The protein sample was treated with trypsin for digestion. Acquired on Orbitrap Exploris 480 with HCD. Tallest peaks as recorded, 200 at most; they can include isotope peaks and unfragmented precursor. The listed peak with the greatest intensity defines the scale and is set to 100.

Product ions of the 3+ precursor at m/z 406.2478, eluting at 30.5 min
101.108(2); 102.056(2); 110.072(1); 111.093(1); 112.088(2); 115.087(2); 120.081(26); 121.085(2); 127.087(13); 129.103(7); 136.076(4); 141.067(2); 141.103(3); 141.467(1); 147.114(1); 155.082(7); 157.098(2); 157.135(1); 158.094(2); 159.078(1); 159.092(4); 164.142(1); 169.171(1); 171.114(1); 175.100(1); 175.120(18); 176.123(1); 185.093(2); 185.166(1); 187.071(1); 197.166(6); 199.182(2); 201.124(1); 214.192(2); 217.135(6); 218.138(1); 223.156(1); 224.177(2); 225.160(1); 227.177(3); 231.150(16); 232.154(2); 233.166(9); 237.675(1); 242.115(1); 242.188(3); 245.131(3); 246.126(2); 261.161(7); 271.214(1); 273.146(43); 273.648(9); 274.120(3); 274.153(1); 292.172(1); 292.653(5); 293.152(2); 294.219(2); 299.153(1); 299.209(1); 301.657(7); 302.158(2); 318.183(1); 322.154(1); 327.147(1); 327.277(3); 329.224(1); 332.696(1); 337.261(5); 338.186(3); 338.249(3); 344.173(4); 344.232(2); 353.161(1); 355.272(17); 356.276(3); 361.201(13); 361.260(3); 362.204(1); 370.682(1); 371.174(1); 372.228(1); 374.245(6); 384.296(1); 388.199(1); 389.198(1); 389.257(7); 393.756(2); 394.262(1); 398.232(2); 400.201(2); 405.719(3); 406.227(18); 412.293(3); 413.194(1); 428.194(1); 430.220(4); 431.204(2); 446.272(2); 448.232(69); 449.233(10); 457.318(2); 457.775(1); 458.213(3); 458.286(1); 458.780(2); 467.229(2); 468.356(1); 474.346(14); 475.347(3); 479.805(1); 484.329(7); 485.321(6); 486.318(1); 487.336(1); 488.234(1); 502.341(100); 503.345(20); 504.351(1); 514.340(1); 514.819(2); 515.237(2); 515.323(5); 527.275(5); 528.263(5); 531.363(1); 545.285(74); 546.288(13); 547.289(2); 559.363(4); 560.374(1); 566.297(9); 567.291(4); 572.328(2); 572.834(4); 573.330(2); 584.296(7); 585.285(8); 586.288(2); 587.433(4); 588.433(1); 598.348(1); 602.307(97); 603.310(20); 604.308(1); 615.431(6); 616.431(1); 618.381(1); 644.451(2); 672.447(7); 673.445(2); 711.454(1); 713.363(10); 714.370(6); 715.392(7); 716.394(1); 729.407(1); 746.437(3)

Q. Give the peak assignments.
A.
- a1, 101.11
- R-NH3 immonium, 112.09
- F immonium, 120.08
- F immonium+i, 121.09
- internal GP-CO, 127.09
- internal GP, 155.08
- internal PS-CO, 157.10
- y1-NH3, 158.09
- W immonium, 159.09
- internal IG, 171.11
- y1, 175.12
- y1+i, 176.12
- internal PS, 185.09
- internal LI-CO, 199.18
- a2, 214.19
- b2-H2O, 224.18
- b2-NH3, 225.16
- internal LI, 227.18
- internal GPS, 242.12
- b2, 242.19
- internal SW-CO, 246.13
- y4²⁺, 273.15
- y4²⁺+i, 273.65
- internal SW, 274.12
- y5-H2O²⁺, 292.65
- y5-H2O²⁺+i, 293.15
- b5-H2O²⁺, 299.21
- y5²⁺, 301.66
- y5²⁺+i, 302.16
- internal FIG, 318.18
- a3, 327.28
- b3-H2O, 337.26
- b3-NH3, 338.25
- y2-NH3, 344.17
- internal PSW-H2O, 353.16
- b3, 355.27
- b3+i, 356.28
- y2, 361.20
- y2+i, 362.20
- internal PSW, 371.17
- internal GPSW, 428.19
- y3-H2O, 430.22
- y3-NH3, 431.20
- y3, 448.23
- y3+i, 449.23
- a4, 474.35
- a4+i, 475.35
- b4-H2O, 484.33
- b4, 502.34
- b4+i, 503.35
- b4+2i, 504.35
- y4-H2O, 527.28
- y4-NH3, 528.26
- y4, 545.29
- y4+i, 546.29
- y4+2i, 547.29
- y5-H2O, 584.30
- y5-NH3, 585.29
- y5-NH3+i, 586.29
- a5, 587.43
- a5+i, 588.43
- y5, 602.31
- y5+i, 603.31
- y5+2i, 604.31
- b5, 615.43
- b5+i, 616.43
- a6, 644.45
- b6, 672.45
- b6+i, 673.45
- y6, 715.39
- y6+i, 716.39

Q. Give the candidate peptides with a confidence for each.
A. KLIFIGPSWR (0.99)
Apparently also in the isolation window: FLLVQMAIKR, charge 3, m/z 406.92; its peaks: b2 261.16, b3 374.25, y4 487.34, y5 618.38, y6 746.44